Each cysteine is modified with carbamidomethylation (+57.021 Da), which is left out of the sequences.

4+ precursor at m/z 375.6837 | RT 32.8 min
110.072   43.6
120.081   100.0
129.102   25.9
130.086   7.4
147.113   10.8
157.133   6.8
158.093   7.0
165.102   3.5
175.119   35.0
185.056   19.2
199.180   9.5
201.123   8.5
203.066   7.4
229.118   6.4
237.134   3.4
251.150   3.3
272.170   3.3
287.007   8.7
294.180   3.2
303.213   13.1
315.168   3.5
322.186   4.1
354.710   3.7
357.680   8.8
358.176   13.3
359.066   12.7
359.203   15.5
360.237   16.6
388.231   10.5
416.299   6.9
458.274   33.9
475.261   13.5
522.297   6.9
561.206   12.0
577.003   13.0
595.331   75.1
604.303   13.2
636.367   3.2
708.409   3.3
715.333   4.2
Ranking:
* TKEDFFQEDGKR, probability 90%
Mods: none
Formula: C65H98N18O23
Calculated mass: 1498.7052 Da
Precursor error: +0.3 ppm
Share of listed intensity explained: 37%
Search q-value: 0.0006
Organism: Apis mellifera
Order taken from the database: T1-Q7
Peaks accounted for: 175.119: y1; 303.213: y2; 360.237: y3; 475.261: y4; 604.303: y5; 158.093: y1-NH3; 715.333: y6-NH3; 357.680: y6-H2O++; 358.176: y6-NH3++; 120.081: imm(F)
Probable co-eluting peptide: DDIAIHVSPR, charge 3, m/z 374.87; its peaks: 272.170: y2; 359.203: y3; 458.274: y4; 595.331: y5; 708.409: y6

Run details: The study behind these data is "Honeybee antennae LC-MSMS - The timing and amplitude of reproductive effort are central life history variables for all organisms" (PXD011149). The biological source of the sample is Apis mellifera. The enzyme used for digestion was trypsin. These spectra were measured on Q Exactive.